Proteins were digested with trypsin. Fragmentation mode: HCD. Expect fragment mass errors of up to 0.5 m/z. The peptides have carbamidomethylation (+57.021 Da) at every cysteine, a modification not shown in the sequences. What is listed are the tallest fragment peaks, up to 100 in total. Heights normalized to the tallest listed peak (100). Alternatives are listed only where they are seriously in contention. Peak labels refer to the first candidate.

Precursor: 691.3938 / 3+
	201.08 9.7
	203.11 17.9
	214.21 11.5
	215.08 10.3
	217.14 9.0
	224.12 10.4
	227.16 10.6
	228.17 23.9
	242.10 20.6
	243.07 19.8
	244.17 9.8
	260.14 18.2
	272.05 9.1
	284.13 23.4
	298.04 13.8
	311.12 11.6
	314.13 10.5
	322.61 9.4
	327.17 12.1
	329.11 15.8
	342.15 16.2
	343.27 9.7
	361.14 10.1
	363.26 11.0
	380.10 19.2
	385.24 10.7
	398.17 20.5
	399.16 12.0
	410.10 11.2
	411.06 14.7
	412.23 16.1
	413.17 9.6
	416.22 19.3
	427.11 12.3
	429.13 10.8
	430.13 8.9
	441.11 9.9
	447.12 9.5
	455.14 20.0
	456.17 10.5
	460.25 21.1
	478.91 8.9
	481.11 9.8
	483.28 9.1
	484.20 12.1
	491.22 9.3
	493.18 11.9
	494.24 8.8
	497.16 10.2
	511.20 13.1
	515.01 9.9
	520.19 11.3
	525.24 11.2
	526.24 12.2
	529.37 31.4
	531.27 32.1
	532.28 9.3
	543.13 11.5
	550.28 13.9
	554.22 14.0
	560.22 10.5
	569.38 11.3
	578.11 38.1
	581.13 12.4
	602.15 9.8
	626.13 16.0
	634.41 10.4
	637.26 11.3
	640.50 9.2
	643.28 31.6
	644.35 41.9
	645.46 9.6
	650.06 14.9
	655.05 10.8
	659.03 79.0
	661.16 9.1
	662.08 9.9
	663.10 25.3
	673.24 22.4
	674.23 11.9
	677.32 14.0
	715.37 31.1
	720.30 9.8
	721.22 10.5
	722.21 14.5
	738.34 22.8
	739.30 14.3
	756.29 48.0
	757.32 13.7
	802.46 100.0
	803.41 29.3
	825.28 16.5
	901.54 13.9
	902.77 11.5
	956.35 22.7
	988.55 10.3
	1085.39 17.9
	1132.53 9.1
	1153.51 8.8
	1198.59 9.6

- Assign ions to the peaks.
  - y8+, 802.46
- y14++, 659.03
- b7+, 756.29
- y6+, 644.35
- y5+, 531.27
- b6+, 643.28
- b5+ or y11-H2O++, 529.37
- y7+ or y15++, 715.37
- y8+ isotope, 803.41
- b3-H2O+, 284.13
- b7-H2O+, 738.34
- y4+, 460.25
- y2-H2O+, 242.10
- b4-H2O+, 398.17
- b4+, 416.22
- y2+, 260.14
- b2+, 203.11
- y9+, 901.54
- b7+ isotope, 757.32
- b5-H2O+, 511.20
- y10+, 988.55
- y6+ isotope, 645.46
- y5+ isotope, 532.28
- y12+, 1132.53

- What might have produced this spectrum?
  TTVNINIPSGSSVSAIASILK (confident, 99%)

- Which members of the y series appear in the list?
  y2, y4, y5, y6, y8, y9, y10, y12 and y14.

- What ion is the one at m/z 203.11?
  The ion observed at m/z 203.11 is b2+. It represents the first 2 residues (TT), charge 1+.

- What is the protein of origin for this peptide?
  Endolytic murein transglycosylase (mltG, O34758), residues 48 to 68.

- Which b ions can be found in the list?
  b2, b4, b6 and b7.